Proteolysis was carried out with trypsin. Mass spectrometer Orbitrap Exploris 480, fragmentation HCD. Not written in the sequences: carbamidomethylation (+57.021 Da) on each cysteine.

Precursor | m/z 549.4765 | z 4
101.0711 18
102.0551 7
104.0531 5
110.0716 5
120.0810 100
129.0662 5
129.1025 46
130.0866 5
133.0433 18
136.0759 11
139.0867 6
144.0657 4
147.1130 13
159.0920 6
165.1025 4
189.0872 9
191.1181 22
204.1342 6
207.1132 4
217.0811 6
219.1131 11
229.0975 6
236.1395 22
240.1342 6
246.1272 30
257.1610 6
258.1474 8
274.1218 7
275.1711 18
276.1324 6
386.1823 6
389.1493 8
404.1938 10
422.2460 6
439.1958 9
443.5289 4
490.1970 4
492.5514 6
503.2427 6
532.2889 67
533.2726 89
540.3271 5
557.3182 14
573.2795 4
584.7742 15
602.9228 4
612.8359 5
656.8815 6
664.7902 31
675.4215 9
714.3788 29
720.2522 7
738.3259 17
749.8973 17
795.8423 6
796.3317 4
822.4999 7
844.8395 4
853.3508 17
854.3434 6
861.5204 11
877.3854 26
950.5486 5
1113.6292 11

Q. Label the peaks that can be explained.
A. 877.3854 y7 | 439.1958 y7++ | 503.2427 y8++ | 584.7742 y9++ | 664.7902 y10++ | 443.5289 y10+++ | 738.3259 y11++ | 492.5514 y11+++ | 795.8423 y12++ | 853.3508 y13++ | 602.9228 y14+++ | 274.1218 b2 | 389.1493 b3 | 490.1970 b4 | 720.2522 b6 | 844.8395 y13-NH3++ | 133.0433 a1 | 246.1272 a2 | 120.0810 imm(F) | 136.0759 imm(Y)

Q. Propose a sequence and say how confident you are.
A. CLDTN[+0.9840]DFCYKPCKSRDD
Match confidence: 95%

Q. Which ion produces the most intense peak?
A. That peak, m/z 120.0810, is imm(F): the immonium ion of phenylalanine.